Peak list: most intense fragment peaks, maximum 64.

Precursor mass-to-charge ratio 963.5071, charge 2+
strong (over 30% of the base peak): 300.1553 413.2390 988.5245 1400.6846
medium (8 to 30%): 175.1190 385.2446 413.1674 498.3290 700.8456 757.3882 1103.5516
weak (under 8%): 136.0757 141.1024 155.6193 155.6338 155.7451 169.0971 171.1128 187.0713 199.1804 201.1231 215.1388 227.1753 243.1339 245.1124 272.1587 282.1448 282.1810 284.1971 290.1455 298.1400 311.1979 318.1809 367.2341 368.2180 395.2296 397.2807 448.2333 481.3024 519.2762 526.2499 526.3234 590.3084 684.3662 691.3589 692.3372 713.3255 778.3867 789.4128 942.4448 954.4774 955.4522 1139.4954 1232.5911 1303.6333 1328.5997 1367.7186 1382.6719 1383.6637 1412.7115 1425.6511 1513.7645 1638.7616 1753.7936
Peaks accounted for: 175.1190 -> y1; 448.2333 -> y3; 519.2762 -> y4; 590.3084 -> y5; 691.3589 -> y6; 778.3867 -> y7; 988.5245 -> y9; 1103.5516 -> y10; 1232.5911 -> y11; 1303.6333 -> y12; 1400.6846 -> y13; 700.8456 -> y13^2; 1513.7645 -> y14; 757.3882 -> y14^2; 243.1339 -> b2; 300.1553 -> b3; 413.2390 -> b4; 526.3234 -> b5; 1382.6719 -> y13-H2O; 1383.6637 -> y13-NH3; 692.3372 -> y13-NH3^2; 282.1448 -> b3-H2O; 395.2296 -> b4-H2O; 215.1388 -> a2; 272.1587 -> a3; 385.2446 -> a4; 498.3290 -> a5; 141.1024 -> int. PA-CO; 169.0971 -> int. PA; 171.1128 -> int. GL; 187.0713 -> int. EG; 199.1804 -> int. LL-CO; 201.1231 -> int. LS; 227.1753 -> int. LL; 282.1810 -> int. LPA; 284.1971 -> int. GLL; 298.1400 -> int. PAE; 413.1674 -> int. PAED
Rank 1: IEGLLPAEDPLSTAAC[Carbamidomethyl]LR
Probability: 50%
Other possibilities: IEGLLPAEDPISTAAC[Carbamidomethyl]LR (50%)
I/L variants: identical fragment masses.
Neutral mass: 1925.000 Da

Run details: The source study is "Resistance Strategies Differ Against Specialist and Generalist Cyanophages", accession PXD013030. Experimental condition: organism: Synechococcus; treatment: cyanophage infection. Proteins were cut into peptides with trypsin. Instrument: Q Exactive, HCD.